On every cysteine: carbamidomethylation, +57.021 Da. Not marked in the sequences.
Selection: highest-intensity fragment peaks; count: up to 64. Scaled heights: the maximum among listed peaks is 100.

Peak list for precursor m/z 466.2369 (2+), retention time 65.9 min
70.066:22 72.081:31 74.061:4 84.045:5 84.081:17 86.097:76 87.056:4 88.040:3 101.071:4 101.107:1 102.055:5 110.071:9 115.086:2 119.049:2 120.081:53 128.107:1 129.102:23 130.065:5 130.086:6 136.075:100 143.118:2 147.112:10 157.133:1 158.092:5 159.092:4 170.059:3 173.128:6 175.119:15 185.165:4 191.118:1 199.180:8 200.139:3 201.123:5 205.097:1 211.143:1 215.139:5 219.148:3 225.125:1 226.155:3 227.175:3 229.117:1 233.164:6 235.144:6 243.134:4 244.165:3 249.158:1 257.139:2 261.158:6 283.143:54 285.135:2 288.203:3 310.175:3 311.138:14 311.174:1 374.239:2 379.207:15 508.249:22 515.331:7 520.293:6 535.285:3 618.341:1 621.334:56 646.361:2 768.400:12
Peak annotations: y1 (175.119); y3 (379.207); y4 (508.249); y5 (621.334); y5²⁺ (311.174); y6 (768.400); b2 (311.138); y1-NH3 (158.092); a2 (283.143); internal-GF (205.097); internal-LE-CO (215.139); internal-LE-H2O (225.125); internal-FL-CO (233.164); internal-LE (243.134); internal-FL (261.158); imm(E-H2O) (84.045); imm(L/I) (86.097); imm(E) (102.055); imm(F) (120.081); imm(Y) (136.075)
Proposed peptide: YFLEGFR
Est. probability: 0.99
Mods: none | Order taken from the database: G5-F6

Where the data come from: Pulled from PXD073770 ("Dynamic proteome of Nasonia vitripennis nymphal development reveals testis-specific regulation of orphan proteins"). The material is from Nasonia vitripennis. The digesting enzyme was trypsin. The peptides were measured on Q Exactive HF.